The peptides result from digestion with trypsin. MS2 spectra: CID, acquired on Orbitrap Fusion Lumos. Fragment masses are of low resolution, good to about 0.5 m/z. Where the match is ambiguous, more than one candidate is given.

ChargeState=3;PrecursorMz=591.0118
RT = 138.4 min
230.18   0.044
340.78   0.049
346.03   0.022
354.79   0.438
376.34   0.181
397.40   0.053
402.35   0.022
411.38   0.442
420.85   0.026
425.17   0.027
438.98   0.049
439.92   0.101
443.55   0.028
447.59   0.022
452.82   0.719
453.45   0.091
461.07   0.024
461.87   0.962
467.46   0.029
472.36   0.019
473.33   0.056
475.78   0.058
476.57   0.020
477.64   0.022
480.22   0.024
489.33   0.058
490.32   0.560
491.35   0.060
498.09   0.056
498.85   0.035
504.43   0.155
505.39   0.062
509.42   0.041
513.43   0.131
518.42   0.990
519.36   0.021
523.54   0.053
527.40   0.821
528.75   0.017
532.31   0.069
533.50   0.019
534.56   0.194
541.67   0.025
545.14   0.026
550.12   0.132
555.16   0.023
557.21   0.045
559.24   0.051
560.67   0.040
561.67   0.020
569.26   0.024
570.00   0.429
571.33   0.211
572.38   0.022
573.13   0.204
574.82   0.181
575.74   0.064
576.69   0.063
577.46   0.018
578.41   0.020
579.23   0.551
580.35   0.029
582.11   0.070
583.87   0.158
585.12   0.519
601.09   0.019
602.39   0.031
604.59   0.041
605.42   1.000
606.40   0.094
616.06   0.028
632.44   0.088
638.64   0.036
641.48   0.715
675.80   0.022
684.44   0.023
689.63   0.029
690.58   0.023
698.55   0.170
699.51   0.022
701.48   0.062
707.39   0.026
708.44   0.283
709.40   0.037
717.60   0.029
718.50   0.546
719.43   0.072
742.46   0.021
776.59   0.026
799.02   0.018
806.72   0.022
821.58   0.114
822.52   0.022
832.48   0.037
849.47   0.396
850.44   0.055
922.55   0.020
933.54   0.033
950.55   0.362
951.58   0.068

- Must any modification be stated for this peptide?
  Yes, this peptide has a TMT 6/10/11-plex tag on the N-terminus and a TMT 6/10/11-plex tag on K11.

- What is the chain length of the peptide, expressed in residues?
  Number of residues: 11.

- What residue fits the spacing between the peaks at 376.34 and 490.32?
  They sit 113.98 apart, and that matches asparagine (N) (residue mass 114.04).

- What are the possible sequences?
  1. [TMT6plex]-ILDHLTMIDNK[TMT6plex] (confidence 0.99)

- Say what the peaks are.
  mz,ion
605.42,y3+
518.42,b7-H2O++
461.87,b6++
527.40,b7++
452.82,b6-H2O++
641.48,b9++
490.32,y2+
718.50,y4+
585.12,precursor-H2O+++
411.38,b5++
354.79,b4++
849.47,y5+
950.55,y6+
708.44,b4+
571.33,b3+
376.34,y1+
574.82,b8-H2O++
698.55,b10++
583.87,b8++
821.58,b5+
606.40,y3+ isotope
632.44,b9-H2O++
719.43,y4+ isotope
532.31,y7++
951.58,y6+ isotope
491.35,y2+ isotope
475.78,y6++
473.33,y2-NH3+
850.44,y5+ isotope
709.40,b4+ isotope
822.52,b5+ isotope
572.38,b3+ isotope
922.55,b6+

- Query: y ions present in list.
  y1, y2, y3, y4, y5, y6 and y7.

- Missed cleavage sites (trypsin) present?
  Zero missed sites.